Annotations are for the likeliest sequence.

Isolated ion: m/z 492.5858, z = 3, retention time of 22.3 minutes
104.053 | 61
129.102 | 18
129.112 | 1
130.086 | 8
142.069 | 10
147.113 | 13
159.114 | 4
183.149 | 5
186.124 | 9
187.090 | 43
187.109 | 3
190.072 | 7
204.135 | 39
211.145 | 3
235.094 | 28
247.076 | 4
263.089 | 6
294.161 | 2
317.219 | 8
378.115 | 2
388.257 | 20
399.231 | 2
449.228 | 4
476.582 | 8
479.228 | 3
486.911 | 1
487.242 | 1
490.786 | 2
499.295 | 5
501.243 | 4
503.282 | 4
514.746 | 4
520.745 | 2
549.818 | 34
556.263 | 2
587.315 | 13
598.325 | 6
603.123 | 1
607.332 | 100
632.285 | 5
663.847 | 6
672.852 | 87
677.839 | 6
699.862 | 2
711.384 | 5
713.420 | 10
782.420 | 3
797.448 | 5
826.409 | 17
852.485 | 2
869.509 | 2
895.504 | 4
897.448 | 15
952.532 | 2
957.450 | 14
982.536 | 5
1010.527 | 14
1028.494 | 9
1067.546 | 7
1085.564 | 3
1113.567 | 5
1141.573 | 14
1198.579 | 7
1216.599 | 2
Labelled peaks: 147.113 = y1, 204.135 = y2, 317.219 = y3, 159.114 = y3(2+), 388.257 = y4, 503.282 = y5, 713.420 = y7, 499.295 = y9(2+), 549.818 = y10(2+), 607.332 = y11(2+), 672.852 = y12(2+), 263.089 = b2, 378.115 = b3, 129.102 = y1-H2O, 130.086 = y1-NH3, 186.124 = y2-H2O, 187.109 = y2-NH3, 490.786 = y9-NH3(2+), 598.325 = y11-H2O(2+), 663.847 = y12-H2O(2+), 235.094 = a2, 486.911 = precursor-NH3(3+), 183.149 = int(PL-CO), 211.145 = int(PL), 247.076 = int(MD), 501.243 = int(DTQR), 104.053 = immonium M, 129.112 = immonium R, 487.242 = precursor-NH3(3+) isotope
Best hit: MMDTQRPLDALGK
Confidence: secure
Elemental formula: C61H106N18O20S2
Mass error: +5.7 ppm
Bonds covered: 10 of 12
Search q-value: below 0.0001
Organism: Methanococcus maripaludis
Precursor neutral mass: 1474.736 Da
Stretches of unproven order: Q5-R6, P7-L8

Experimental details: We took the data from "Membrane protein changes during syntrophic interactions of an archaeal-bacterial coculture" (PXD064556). The study's record names Nitratidesulfovibrio vulgaris str. Hildenborough and Methanococcus maripaludis S2. Experimental condition: treatment: monoculture; material: whole cells; medium: CCMA medium, anaerobic, 37 °C; time: stationary phase. The enzyme used for digestion was trypsin. Run on Orbitrap Exploris 480, fragmented with HCD.